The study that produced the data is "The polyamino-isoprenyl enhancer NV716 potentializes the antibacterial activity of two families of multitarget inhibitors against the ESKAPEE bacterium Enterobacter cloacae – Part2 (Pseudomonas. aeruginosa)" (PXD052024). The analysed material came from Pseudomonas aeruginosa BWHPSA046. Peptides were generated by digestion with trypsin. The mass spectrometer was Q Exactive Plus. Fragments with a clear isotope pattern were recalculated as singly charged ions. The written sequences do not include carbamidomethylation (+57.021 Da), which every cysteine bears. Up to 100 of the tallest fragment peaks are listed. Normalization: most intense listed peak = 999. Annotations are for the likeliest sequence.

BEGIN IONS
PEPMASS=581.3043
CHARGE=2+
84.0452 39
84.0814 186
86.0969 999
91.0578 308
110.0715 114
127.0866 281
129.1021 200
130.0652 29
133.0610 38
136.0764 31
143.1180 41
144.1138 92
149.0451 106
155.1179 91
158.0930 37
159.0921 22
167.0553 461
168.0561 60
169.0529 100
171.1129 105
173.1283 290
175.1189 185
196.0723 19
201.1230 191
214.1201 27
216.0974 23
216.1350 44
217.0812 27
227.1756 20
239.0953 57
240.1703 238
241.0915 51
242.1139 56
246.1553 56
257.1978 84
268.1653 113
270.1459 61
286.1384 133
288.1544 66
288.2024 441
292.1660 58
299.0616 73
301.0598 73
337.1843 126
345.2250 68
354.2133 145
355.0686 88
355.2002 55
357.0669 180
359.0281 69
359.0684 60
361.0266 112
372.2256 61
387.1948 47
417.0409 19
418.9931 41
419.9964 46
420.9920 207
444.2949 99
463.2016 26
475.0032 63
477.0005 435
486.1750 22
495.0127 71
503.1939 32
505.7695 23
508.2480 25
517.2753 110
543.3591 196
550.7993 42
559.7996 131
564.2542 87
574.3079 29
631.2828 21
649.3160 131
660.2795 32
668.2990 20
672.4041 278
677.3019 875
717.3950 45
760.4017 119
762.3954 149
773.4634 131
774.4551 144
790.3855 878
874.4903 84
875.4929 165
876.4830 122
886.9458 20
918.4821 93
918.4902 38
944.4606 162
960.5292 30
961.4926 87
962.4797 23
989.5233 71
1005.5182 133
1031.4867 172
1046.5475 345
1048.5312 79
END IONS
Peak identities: [(175.1189, "y1"), (288.2024, "y2"), (517.2753, "y4"), (677.3019, "y5"), (790.3855, "y6"), (961.4926, "y7"), (1048.5312, "y8"), (201.1230, "b2"), (372.2256, "b3"), (158.0930, "y1-17"), (660.2795, "y5-17"), (944.4606, "y7-17"), (1031.4867, "y8-17"), (354.2133, "b3-18"), (355.2002, "b3-17"), (173.1283, "a2"), (503.1939, "internal ICND"), (86.0969, "Imm-L/I")]
Ranking:
* LSK[Carbamyl]ICNDLR - high
Modifications: carbamylation on K3
Theoretical neutral mass: 1160.5972 Da
Mass error: -2.7 ppm
Backbone bonds with an ion: 7 of 8
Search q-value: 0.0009
Protein match: Aspartate ammonia-lyase (aspA, Q9HTD7)
Residues: 293-301
Organism: Pseudomonas aeruginosa
Observed mass: 1160.594 Da
Order taken from the database: N6-D7